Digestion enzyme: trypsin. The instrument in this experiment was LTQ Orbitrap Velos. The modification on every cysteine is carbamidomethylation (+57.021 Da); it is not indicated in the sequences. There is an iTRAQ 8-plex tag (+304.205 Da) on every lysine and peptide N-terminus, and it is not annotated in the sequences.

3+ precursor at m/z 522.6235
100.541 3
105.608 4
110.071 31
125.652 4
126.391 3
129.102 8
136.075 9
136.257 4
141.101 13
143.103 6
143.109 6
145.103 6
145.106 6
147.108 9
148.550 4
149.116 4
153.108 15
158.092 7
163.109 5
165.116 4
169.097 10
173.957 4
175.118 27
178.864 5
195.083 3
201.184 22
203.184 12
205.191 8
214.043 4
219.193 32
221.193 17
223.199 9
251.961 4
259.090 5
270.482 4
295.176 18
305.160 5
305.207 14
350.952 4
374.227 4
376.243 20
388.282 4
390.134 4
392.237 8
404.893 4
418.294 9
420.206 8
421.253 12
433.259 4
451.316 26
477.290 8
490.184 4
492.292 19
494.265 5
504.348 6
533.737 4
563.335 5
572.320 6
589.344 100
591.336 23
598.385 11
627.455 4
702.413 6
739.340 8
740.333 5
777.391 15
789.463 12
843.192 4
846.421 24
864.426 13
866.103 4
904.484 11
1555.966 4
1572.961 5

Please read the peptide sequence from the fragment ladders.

The 3+ precursor at m/z 522.6235 corresponds to a neutral mass of 1564.849 Da.

The y series is read from the C-terminus and starts from water plus a proton (19.018):
y1 175.118: +156.100 = R
y3 421.253: +246.135 = perhaps F + V (order unknown)
y4 492.292: +71.039 = A
y5 589.344: +97.052 = P
y6 702.413: +113.069 = L/I
y7 789.463: +87.050 = S
y8 904.484: +115.021 = D
Last y ion to MH+: 661.37 = an unresolved gap

Starting from a proton (1.007), the b series reads from the N-terminus:
b1 376.243: +375.236 = A with the terminal +304.21
b2 477.290: +101.047 = T
b3 591.336: +114.046 = N
b5 777.391: +186.055 = perhaps A + D, or E + G (order unknown)
b6 864.426: +87.035 = S

b 591.336 plus y 904.484 differs from the neutral mass plus two protons by 71.04 = A

The steps fix ATNADSLPA(246.135 Da)R, where a mass stands for residues that they leave open. L is written for L/I.

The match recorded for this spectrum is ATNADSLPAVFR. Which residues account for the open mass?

246.135: VF, 246.137 by calculation
Calculated mass 1564.852 Da; observed 1564.849 Da.

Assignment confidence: secure
Annotation: 141.101: PA-CO internal, 158.092: y1-NH3, 169.097: PA internal, 175.118: y1, 295.176: y5²⁺, 305.160: y2-NH3, 376.243: b1, 421.253: y3, 477.290: b2, 492.292: y4, 563.335: a3, 572.320: y5-NH3, 589.344: y5, 591.336: b3, 702.413: y6, 777.391: b5, 789.463: y7, 846.421: b6-H2O, 864.426: b6, 904.484: y8